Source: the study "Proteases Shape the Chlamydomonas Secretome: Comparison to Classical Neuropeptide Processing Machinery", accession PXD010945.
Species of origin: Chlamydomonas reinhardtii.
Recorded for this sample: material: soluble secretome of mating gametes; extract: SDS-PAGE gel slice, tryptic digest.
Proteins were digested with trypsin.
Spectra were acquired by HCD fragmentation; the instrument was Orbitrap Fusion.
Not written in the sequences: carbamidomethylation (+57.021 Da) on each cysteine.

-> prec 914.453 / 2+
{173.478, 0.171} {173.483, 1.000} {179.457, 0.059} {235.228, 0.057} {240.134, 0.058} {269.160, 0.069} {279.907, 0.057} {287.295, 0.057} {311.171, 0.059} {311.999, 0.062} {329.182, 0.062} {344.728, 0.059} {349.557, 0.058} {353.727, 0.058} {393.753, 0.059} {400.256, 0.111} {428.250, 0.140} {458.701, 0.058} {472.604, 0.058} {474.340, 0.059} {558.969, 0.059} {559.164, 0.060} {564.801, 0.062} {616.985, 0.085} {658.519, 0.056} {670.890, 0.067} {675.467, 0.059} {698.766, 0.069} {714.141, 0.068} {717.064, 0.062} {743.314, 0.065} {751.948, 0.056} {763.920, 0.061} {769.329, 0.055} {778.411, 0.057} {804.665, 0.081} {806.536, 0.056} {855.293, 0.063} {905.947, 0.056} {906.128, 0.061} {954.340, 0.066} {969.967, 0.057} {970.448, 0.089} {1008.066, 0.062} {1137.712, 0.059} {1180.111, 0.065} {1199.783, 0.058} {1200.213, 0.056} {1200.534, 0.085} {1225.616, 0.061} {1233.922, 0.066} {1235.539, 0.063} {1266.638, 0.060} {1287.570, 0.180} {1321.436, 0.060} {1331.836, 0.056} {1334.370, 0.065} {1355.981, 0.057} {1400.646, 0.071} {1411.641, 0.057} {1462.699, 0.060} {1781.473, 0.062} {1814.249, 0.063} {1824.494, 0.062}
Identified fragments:
970.448,y10
1200.534,y12 +TE
1287.570,y13 +S
1400.646,y14 +L
329.182,b4
428.250,b5 +V
311.171,b4-H2O
400.256,a5
905.947,precursor-NH3++
Best match: LGGTVLSTESAGEYSSAAK (confidence 90%)
Mods: none; Molecular formula: C77H126N20O31; Theoretical neutral mass: 1826.8898 Da; Intensity explained: 16%; Bond coverage: 5 of 18; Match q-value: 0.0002; Source protein: aspartate carbamoyltransferase (CHLRE_02g079700v5, A0A2K3E0J4); Location: 123-141; Species: Chlamydomonas reinhardtii